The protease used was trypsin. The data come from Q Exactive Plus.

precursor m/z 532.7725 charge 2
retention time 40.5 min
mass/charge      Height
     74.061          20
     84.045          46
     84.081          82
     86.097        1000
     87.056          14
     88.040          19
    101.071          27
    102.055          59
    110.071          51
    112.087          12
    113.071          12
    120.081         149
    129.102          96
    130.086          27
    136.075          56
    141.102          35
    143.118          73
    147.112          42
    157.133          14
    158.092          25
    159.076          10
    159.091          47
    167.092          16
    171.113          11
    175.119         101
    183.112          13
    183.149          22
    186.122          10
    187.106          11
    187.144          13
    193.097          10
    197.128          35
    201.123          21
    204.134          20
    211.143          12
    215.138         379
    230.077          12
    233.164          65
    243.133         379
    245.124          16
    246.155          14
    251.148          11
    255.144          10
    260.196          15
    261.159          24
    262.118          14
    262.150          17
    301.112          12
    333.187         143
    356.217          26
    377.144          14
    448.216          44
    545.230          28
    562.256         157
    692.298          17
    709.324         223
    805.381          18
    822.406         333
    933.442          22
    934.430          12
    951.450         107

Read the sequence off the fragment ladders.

The precursor appears at m/z 532.7725 with charge 2+; its neutral mass is 1063.530 Da.

The y ions, taken from the C-terminus, build up from water plus a proton (19.018):
y1 175.119: +156.101 = R
y2 262.150: +87.031 = S
y3 333.187: +71.037 = A
y4 448.216: +115.029 = D
y5 562.256: +114.040 = N
y6 709.324: +147.068 = F
y7 822.406: +113.082 = L/I
y8 951.450: +129.044 = E
Between the last y ion and the whole peptide (MH+): 113.09 = L/I

For the b series, read from the N-terminus and start from a proton (1.007):
b2 243.133: +242.126 = a gap (could be E + L/I, or K + N, in either order)
b3 356.217: +113.084 = L/I

Record: peptide IELFNDASR, matched; mass 1063.530 Da, calculated. Note that the steps do not separate L from I.

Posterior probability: 99%
Annotation: 86.10 (immonium L/I), 243.13 (b2), 215.14 (a2), 822.41 (y7), 709.32 (y6), 562.26 (y5), 120.08 (immonium F), 333.19 (y3), 951.45 (y8), 175.12 (y1), 233.16 (internal-LF-28), 102.06 (immonium E), 84.05 (immonium E-18), 448.22 (y4), 545.23 (y5-17), 356.22 (b3), 158.09 (y1-17), 261.16 (internal-LF), 933.44 (y8-18), 88.04 (immonium D), 805.38 (y7-17), 262.15 (y2), 692.30 (y6-17), 245.12 (y2-17), 262.12 (internal-FN), 87.06 (immonium N), 377.14 (internal-FND), 230.08 (internal-ND), 112.09 (immonium R-17), 301.11 (internal-NDA), 934.43 (y8-17), 159.08 (internal-AS)